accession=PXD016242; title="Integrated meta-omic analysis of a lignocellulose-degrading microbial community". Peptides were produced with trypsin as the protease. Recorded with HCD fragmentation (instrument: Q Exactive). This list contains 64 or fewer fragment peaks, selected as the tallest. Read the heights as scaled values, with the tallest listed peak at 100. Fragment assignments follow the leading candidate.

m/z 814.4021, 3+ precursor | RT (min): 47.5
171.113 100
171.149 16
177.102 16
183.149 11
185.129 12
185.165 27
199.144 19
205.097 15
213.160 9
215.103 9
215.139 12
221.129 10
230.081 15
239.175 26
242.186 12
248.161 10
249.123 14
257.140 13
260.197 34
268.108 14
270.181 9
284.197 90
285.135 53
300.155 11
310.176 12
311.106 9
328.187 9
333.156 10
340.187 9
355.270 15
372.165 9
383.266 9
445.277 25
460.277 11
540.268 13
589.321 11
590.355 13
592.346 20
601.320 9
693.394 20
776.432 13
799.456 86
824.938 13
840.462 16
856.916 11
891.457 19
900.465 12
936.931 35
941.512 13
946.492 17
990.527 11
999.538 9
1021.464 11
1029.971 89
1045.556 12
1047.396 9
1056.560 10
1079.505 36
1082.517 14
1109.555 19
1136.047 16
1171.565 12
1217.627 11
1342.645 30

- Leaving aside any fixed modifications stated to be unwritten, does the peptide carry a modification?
  Yes, it is modified: carbamidomethylation on C6.

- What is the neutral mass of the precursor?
  2440.184 Da [(m/z − 1.00728) × 3].

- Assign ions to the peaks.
  260.197  y2 +LK
445.277  y4 +GQ
592.346  y5 +F
693.394  y6 +T
840.462  y7 +F
941.512  y8 +T
856.916  y15++
936.931  y16++ +C[+57.0215]
1029.971  y17++ +W
1079.505  y18++ +V
1136.047  y19++ +L
171.113  b2 +VA
284.197  b3 +L
383.266  b4 +V
1171.565  b10
242.186  y2-H2O
1021.464  y17-NH3++
355.270  a4
177.102  internal-FG-CO
185.129  internal-AL
185.165  internal-LV-CO
205.097  internal-FG
213.160  internal-LV
221.129  internal-TF-CO
249.123  internal-TF
333.156  internal-FGQ

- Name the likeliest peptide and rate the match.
  - VALVWC[+57.0215]NDRGEEATFTFGQLK (very strong)

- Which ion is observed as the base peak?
  For m/z 171.113, the assignment is b2: the first 2 residues (VA), charge 1+.

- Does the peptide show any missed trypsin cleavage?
  The missed-cleavage count is 1, with no cut after R9.

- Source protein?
  AMP-dependent synthetase and ligase (Cthe_0551, A3DCV8, Acetivibrio thermocellus), residues 47 to 67.